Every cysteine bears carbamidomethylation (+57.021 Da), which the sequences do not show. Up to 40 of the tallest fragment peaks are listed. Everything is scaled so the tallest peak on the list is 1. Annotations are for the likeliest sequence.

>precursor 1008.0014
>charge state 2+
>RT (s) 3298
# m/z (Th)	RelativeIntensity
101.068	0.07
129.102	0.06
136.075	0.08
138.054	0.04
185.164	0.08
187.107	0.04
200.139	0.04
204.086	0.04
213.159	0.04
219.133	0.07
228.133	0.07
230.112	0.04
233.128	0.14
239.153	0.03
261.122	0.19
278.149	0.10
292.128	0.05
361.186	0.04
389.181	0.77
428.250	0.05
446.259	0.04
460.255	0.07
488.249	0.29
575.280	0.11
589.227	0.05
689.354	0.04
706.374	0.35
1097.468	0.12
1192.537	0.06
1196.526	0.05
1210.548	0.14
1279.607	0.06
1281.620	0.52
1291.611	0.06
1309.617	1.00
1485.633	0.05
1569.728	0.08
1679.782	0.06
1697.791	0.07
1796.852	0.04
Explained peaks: 136.075 imm(Y); 185.164 a2; 187.107 internal SV; 200.139 internal QV-CO; 213.159 b2; 219.133 y2; 228.133 internal QV; 233.128 internal PY-CO; 261.122 internal PY; 292.128 internal YQ; 389.181 internal PYQ; 428.250 y4-H2O; 446.259 y4; 488.249 internal VPYQ; 575.280 internal PYQVS; 689.354 y6-NH3; 706.374 y6; 1192.537 b11-H2O; 1210.548 b11; 1281.620 a12; 1291.611 b12-H2O; 1309.617 b12; 1569.728 b14; 1679.782 b15-H2O; 1697.791 b15; 1796.852 b16
Call: IVGGYTCRESSVPYQVSL, 90%
Modifications: only the fixed ones
Elemental formula: C88H139N23O29S
Bond coverage: 6 of 17
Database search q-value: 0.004
From protein: Anionic trypsin-2 (Prss2, P07146)
Taxon: Mus musculus
Order not fixed by the main ion series: I1-V2, G3-S11, P13-Y14, S17-L18

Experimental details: Sample from Mus musculus. The analysis was done without digesting the sample with a protease. The spectra were recorded on Q Exactive.